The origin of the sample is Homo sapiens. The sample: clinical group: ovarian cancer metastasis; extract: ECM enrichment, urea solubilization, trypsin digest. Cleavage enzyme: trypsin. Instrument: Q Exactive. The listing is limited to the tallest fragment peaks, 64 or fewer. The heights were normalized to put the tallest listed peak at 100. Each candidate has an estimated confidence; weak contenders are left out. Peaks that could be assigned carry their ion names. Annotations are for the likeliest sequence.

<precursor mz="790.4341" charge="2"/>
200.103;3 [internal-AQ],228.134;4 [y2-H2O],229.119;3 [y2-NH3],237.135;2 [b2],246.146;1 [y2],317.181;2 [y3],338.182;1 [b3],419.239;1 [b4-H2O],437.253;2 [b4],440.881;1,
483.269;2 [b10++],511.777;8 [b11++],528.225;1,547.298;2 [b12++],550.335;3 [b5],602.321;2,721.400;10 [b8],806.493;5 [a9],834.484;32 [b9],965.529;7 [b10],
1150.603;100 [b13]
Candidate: HVTVIGGGLMGAGIAQV [near certain]
Molecular formula: C69H118N20O20S; Matched intensity: 98%; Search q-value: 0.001; From protein: Hydroxyacyl-coenzyme A dehydrogenase, mitochondrial (HADH, Q16836); Position in protein: 29-45; Observed mass: 1578.854 Da; Cleavage: one end was not made by the enzyme; Order not shown by the fragments: H1-V2, Q16-V17